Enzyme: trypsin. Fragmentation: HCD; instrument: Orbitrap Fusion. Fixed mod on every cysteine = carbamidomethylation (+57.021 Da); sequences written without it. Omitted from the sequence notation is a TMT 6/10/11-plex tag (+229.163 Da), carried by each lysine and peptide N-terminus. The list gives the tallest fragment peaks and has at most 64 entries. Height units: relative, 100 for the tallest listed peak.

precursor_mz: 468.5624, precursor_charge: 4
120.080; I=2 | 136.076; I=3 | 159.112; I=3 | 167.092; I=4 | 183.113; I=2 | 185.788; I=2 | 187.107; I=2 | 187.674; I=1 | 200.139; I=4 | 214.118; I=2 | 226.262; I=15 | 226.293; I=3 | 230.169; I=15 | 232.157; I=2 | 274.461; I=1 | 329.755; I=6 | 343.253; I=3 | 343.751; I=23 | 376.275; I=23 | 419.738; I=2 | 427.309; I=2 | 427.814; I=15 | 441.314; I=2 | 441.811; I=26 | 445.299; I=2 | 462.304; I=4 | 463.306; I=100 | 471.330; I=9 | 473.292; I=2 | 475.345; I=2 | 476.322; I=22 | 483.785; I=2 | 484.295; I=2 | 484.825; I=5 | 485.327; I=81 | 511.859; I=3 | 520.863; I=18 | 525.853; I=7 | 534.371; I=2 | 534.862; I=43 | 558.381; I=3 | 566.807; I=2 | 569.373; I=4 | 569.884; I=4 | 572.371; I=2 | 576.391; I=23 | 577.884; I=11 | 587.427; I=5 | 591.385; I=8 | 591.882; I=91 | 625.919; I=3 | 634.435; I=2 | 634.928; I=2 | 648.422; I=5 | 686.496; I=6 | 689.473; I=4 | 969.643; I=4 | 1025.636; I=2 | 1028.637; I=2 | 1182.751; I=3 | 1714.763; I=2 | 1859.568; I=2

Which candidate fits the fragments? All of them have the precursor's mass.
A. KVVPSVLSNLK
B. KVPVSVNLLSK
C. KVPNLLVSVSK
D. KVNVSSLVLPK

The peptide is KVPVSVNLLSK (B). The b and y ion matches total 9 for A, 15 for B, 6 for C and 4 for D.

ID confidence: near certain, 99%
Identified fragments:
| m/z | ion |
|---|---|
| 159.112 | internal VS-CO |
| 187.107 | internal VS |
| 214.118 | internal VN |
| 230.169 | tag ion |
| 232.157 | y2 2+ |
| 343.751 | b2 2+ |
| 376.275 | y1 |
| 441.811 | b4 2+ |
| 445.299 | y2-H2O |
| 463.306 | y2 |
| 476.322 | b5-H2O 2+ |
| 485.327 | b5 2+ |
| 525.853 | b6-H2O 2+ |
| 534.862 | b6 2+ |
| 558.381 | y3-H2O |
| 576.391 | y3 |
| 587.427 | b1 |
| 591.882 | b7 2+ |
| 648.422 | b8 2+ |
| 686.496 | b2 |
| 689.473 | y4 |
| 969.643 | b5 |
| 1182.751 | b7 |